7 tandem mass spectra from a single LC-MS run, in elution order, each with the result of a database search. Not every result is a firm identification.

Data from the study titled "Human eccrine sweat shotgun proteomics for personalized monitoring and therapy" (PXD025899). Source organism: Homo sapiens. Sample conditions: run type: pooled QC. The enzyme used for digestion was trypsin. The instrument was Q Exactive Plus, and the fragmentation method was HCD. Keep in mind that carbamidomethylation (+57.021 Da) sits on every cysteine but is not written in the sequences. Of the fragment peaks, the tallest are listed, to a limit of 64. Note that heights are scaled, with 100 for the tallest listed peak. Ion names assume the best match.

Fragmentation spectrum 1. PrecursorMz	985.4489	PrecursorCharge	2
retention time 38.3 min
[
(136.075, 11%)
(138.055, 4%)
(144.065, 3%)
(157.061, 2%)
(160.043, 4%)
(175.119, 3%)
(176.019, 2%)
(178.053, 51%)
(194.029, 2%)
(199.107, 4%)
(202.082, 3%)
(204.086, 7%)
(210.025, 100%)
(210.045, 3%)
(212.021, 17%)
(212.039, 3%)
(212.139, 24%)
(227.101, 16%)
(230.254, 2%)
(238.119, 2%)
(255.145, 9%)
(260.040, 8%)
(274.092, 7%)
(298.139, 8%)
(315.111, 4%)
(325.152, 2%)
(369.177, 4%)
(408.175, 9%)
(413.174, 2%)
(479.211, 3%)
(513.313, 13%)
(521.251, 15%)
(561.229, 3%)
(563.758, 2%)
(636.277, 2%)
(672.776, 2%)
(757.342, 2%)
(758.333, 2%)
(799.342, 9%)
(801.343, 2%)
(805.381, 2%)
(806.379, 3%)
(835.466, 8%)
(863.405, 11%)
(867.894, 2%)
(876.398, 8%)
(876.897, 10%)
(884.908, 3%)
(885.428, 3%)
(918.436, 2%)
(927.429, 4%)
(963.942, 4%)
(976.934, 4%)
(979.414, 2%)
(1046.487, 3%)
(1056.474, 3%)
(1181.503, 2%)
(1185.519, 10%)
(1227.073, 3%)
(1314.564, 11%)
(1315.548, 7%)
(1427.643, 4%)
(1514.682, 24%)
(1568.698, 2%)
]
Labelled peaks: {"y1": 175.119, "y5": 521.251, "y6": 636.277, "y7": 799.342, "y8": 927.429, "y9": 1056.474, "y10": 1185.519, "y11": 1314.564, "y12": 1427.643, "y13": 1514.682, "precursor-NH3^2+": 976.934, "imm(Y)": 136.075}
Hits:
  SN(+0.98)PRSLEEEKYDMSGAR, 80%
  SNPRSLEEEKYDMSGAR via the M+1 peak, 10%

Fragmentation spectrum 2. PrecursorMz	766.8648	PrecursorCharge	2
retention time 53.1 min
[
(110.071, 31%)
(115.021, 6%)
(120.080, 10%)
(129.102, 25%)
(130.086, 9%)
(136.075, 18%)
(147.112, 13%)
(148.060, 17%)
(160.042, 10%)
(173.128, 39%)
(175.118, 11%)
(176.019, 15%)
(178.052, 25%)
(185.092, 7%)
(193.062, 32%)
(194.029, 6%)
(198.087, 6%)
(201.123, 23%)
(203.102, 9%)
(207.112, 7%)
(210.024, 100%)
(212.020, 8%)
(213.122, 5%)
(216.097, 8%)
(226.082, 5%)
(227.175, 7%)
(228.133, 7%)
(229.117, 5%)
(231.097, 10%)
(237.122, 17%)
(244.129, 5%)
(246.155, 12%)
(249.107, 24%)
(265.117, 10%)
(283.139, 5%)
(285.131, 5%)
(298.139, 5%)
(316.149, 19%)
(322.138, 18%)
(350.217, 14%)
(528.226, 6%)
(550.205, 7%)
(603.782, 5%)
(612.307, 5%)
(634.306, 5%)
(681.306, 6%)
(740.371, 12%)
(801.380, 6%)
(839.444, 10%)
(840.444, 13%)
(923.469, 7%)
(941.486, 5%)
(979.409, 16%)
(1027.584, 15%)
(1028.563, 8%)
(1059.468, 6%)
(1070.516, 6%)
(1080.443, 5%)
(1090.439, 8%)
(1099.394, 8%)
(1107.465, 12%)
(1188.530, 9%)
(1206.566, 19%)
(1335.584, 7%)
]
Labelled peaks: {"y1": 148.060, "y2": 249.107, "b3": 350.217, "b5": 612.307, "b6": 740.371, "b7": 839.444, "y2-H2O": 231.097, "imm(H)": 110.071, "imm(F)": 120.080}
Hits:
  VLHFDQVTENTTE, 90%
Chemical formula: C66H101N17O25
Precursor error: -0.3 ppm
Peptide ends: one end was not made by the enzyme

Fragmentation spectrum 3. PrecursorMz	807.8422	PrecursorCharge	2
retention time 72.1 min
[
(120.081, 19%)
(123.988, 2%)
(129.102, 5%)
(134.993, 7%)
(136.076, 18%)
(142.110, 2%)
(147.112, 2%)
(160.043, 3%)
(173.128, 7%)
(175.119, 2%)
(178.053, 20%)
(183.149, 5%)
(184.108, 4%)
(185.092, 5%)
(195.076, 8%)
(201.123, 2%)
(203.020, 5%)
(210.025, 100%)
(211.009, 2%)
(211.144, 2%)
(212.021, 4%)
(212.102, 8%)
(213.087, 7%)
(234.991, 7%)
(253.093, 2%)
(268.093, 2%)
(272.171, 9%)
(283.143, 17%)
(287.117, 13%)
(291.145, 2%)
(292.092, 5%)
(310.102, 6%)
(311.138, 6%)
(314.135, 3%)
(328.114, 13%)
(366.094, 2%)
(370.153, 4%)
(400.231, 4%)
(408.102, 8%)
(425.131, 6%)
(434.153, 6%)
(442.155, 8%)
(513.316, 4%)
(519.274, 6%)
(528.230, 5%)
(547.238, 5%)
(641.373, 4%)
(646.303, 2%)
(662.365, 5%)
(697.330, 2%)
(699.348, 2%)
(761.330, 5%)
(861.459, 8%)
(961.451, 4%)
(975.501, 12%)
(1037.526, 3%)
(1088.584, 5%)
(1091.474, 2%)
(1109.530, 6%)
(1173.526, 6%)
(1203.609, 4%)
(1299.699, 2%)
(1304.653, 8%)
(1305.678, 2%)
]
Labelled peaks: {"y2": 287.117, "y3": 434.153, "y4": 547.238, "y5": 646.303, "y6": 761.330, "y8": 961.451, "y10": 1173.526, "b2": 212.102, "b4": 442.155, "y3-CH4SO": 370.153, "y6-CH4SO": 697.330, "y10-CH4SO": 1109.530, "b2-NH3": 195.076, "b3-NH3": 310.102, "b4-NH3": 425.131, "a2": 184.108}
Hits:
  NPDDPDTVDVIM(+15.99)HM, 99%
Chemical formula: C66H103N17O26S2
Precursor error: -0.2 ppm
Peptide ends: one end was not made by the enzyme

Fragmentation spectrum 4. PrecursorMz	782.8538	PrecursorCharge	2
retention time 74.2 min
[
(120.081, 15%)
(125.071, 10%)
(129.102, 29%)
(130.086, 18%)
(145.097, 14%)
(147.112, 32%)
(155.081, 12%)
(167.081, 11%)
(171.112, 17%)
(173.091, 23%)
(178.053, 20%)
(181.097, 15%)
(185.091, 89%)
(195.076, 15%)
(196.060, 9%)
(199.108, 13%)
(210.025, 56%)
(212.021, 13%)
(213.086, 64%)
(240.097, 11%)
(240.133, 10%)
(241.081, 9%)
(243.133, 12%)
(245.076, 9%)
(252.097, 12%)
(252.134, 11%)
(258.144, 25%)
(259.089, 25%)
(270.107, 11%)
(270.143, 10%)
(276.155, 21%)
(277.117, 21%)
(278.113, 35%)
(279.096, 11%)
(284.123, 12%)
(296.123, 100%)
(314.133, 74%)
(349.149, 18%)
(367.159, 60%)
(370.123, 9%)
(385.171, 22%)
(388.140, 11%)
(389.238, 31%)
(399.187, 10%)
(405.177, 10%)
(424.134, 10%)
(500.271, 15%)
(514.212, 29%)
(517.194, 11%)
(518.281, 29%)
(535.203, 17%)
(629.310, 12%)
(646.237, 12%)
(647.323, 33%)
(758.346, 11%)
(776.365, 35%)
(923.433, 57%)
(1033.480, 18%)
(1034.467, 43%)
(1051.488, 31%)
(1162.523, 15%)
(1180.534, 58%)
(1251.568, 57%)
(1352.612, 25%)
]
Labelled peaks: {"y1": 147.112, "y2": 276.155, "y3": 389.238, "y4": 518.281, "y5": 647.323, "y6": 776.365, "y7": 923.433, "y8": 1051.488, "y9": 1180.534, "y10": 1251.568, "y11": 1352.612, "b2": 213.086, "b3": 314.133, "b4": 385.171, "b5": 514.212, "y1-H2O": 129.102, "y1-NH3": 130.086, "y2-H2O": 258.144, "y4-H2O": 500.271, "y5-H2O": 629.310, "y8-H2O": 1033.480, "y8-NH3": 1034.467, "y9-H2O": 1162.523, "b2-H2O": 195.076, "b3-H2O": 296.123, "b4-H2O": 367.159, "a2": 185.091, "internal TA-CO": 145.097, "internal TA-H2O": 155.081, "internal PT-CO": 171.112, "internal TA": 173.091, "internal PT-H2O": 181.097, "internal PT": 199.108, "internal Q(+0.98)E-H2O": 241.081, "internal EL": 243.133, "internal PTA-H2O": 252.134, "internal Q(+0.98)E": 259.089, "internal PTA": 270.143, "internal FQ(+0.98)": 277.117, "internal PTAE": 399.187, "internal EQF": 405.177, "internal FQ(+0.98)EE": 535.203, "imm(F)": 120.081}
Hits:
  DPTAEQFQ(+0.98)EELEK, 99%
Chemical formula: C67H101N15O28
Precursor error: -0.6 ppm

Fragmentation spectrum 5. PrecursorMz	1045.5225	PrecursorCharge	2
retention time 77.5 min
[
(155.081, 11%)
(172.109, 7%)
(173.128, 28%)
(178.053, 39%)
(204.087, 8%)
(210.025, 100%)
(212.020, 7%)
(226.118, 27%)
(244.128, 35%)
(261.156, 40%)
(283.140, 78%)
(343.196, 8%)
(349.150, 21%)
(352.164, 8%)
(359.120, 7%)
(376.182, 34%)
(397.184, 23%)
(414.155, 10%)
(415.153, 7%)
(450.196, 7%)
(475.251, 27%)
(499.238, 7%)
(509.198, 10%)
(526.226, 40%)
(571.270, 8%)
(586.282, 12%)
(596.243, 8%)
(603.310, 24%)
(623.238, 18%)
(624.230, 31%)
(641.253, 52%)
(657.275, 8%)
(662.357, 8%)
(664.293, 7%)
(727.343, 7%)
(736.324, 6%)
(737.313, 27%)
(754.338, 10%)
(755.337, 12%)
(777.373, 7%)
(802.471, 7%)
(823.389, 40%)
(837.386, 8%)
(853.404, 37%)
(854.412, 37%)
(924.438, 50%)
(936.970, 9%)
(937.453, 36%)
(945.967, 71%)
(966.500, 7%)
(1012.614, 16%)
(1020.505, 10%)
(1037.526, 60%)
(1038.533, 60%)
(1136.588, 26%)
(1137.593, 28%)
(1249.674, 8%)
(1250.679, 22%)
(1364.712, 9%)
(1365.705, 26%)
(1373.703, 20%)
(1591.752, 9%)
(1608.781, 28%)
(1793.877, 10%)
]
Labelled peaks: {"y2": 261.156, "y3": 376.182, "y4": 475.251, "y5": 603.310, "y7": 823.389, "y8": 924.438, "y9": 1037.526, "y10": 1136.588, "y11": 1249.674, "y12": 1364.712, "y2-NH3": 244.128, "y5-NH3": 586.282, "y9-NH3": 1020.505, "a2": 173.128, "internal PGQ": 283.140, "internal VDK": 343.196, "internal GYQ": 349.150, "internal NED": 359.120, "internal PGQN": 397.184, "internal TGYQ": 450.196, "internal PGQNE": 526.226, "internal PGQNED": 641.253, "y9 isotope": 1038.533, "y10 isotope": 1137.593}
Hits:
  SLPGQNEDLVLTGYQVDKN, 99%
Chemical formula: C90H144N24O33
Precursor error: -1.1 ppm
Peptide ends: one end was not made by the enzyme

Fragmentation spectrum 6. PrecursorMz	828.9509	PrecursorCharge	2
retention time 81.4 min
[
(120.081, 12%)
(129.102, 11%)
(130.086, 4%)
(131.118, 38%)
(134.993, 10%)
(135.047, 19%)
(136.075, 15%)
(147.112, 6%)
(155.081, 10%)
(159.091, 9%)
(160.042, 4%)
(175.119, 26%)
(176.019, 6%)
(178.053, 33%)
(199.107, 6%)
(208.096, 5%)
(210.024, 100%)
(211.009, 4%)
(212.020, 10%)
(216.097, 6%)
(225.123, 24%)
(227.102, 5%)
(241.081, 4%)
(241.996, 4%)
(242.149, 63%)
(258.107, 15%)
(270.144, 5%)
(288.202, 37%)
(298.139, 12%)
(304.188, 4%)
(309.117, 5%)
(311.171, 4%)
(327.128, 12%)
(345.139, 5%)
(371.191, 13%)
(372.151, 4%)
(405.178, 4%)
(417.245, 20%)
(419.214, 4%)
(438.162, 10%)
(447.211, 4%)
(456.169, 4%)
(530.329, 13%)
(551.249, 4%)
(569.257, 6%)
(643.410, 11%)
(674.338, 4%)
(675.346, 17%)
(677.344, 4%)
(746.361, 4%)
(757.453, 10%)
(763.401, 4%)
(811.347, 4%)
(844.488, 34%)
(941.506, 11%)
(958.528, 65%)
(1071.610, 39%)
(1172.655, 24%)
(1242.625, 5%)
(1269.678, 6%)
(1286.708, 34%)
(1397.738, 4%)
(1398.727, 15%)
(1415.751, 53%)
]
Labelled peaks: {"y1": 175.119, "y2": 288.202, "y3": 417.245, "y4": 530.329, "y5": 643.410, "y6": 757.453, "y7": 844.488, "y8": 958.528, "y9": 1071.610, "y10": 1172.655, "y11": 1286.708, "y12": 1415.751, "b2": 242.149, "b3": 371.191, "y8-NH3": 941.506, "y11-NH3": 1269.678, "y12-H2O": 1397.738, "y12-NH3": 1398.727, "y13-H2O^2+": 763.401, "b2-NH3": 225.123, "b5-NH3": 569.257, "internal NT": 216.097, "internal QE": 258.107, "internal ENT-H2O": 327.128, "internal ENT": 345.139, "internal QEN": 372.151}
Hits:
  IQENTLNSNLLEIR, 99%
Chemical formula: C70H121N21O25
Precursor error: +1.8 ppm
Peptide ends: one end was not made by the enzyme

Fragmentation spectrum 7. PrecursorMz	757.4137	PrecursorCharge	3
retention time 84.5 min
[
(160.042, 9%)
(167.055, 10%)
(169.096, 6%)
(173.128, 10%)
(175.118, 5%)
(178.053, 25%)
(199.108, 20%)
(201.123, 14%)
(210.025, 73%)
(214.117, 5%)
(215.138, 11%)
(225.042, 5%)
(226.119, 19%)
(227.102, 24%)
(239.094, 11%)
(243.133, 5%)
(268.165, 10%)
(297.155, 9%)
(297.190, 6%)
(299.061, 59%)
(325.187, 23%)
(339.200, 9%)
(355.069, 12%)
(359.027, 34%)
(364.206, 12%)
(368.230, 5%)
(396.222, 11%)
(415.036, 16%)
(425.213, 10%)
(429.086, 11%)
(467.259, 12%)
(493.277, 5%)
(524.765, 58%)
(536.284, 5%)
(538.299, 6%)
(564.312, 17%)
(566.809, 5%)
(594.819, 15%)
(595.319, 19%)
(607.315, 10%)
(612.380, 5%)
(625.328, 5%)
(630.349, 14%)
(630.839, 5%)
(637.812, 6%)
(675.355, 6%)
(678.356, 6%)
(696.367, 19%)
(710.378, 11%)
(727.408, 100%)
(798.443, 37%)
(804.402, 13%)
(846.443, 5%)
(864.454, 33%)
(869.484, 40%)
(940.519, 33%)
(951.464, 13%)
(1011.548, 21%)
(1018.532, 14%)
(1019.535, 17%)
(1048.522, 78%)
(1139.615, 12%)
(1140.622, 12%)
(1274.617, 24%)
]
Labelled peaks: {"y6": 630.349, "y7": 727.408, "y7^2+": 364.206, "y8": 798.443, "y9": 869.484, "y10": 940.519, "y11": 1011.548, "y13": 1139.615, "b2": 201.123, "b8": 625.328, "b9": 696.367, "b11": 864.454, "b13": 1018.532, "y7-NH3": 710.378, "b7-H2O": 536.284, "b8-H2O": 607.315, "b9-H2O": 678.356, "b11-H2O": 846.443, "a2": 173.128, "internal AAA": 214.117, "internal AGP": 226.119, "internal PGL": 268.165, "internal AGPA": 297.155, "internal PGLG": 325.187, "internal LAGP": 339.200, "internal PGLGA": 396.222, "internal PGLGAA": 467.259, "internal PAPGLG": 493.277, "b13 isotope": 1019.535, "y13 isotope": 1140.622}
Hits:
  SLAGPAGAAPAPGLGAAAAAPGALVRD, 90%
Chemical formula: C99H164N30O31
Precursor error: +0.6 ppm
Peptide ends: one end was not made by the enzyme